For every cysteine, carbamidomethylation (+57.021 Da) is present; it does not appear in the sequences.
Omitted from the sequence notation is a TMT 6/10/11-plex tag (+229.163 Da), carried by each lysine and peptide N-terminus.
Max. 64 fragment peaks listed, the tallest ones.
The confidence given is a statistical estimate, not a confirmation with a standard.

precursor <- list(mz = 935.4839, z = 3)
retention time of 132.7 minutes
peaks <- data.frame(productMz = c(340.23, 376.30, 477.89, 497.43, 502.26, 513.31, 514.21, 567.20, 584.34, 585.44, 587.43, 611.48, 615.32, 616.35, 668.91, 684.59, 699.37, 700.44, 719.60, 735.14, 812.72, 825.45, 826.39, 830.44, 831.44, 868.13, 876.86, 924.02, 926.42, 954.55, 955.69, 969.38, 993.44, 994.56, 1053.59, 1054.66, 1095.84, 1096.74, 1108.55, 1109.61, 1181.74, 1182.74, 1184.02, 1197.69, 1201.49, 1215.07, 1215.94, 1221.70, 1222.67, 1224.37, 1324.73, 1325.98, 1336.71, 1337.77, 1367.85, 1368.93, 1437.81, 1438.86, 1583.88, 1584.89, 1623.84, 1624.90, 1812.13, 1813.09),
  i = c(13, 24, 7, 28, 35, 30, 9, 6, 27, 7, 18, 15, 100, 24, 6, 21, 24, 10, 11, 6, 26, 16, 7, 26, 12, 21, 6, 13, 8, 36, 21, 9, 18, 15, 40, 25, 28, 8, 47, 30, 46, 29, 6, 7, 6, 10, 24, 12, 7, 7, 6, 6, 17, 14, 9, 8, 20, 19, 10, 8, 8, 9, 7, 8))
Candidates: {"SANIPLEVQWTDIDYMDAHK": 0.99}
PTMs: only the fixed ones
Molecular formula: C120[13C]8H196N28[15N]2O38S
Error: +1.5 ppm
Cleavages seen: 16 of 19
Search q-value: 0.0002
Source protein: Maltase (PAPYR_2976, A0ABQ8UVG1)
Residues: 293-312
Taxon: Paratrimastix pyriformis
Precursor neutral mass: 2803.430 Da
Residues the ladder does not order: S1-N3, P5-L6
Ions assigned:
376.30: y1
513.31: y2
584.34: y3
699.37: y4
830.44: y5
993.44: y6
497.43: y6^2
1108.55: y7
1221.70: y8
611.48: y8^2
1336.71: y9
668.91: y9^2
1437.81: y10
719.60: y10^2
1623.84: y11
812.72: y11^2
876.86: y12^2
1095.84: y16^2
502.26: b3
615.32: b4
825.45: b6
954.55: b7
477.89: b7^2
1181.74: b9
1367.85: b10
684.59: b10^2
735.14: b11^2
1583.88: b12
1215.07: b19^2
587.43: a4
1053.59: b8 or b16^2
514.21: y2 13C
585.44: y3 13C
616.35: b4 13C
700.44: y4 13C
826.39: b6 13C
831.44: y5 13C
955.69: b7 13C
1109.61: y7 13C
1182.74: b9 13C
1222.67: y8 13C
1337.77: y9 13C
1368.93: b10 13C
1438.86: y10 13C
1584.89: b12 13C
1624.90: y11 13C

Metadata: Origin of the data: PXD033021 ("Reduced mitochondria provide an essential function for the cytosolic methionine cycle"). Sample source (organism): Paratrimastix pyriformis. Recorded for this sample: material: cells; tmt channels: differential centrifugation subcellular fractions (LOPIT). Enzyme: trypsin. The mass spectrometer used was Orbitrap Fusion, with CID as the fragmentation method. Fragment tolerance: 0.5 m/z.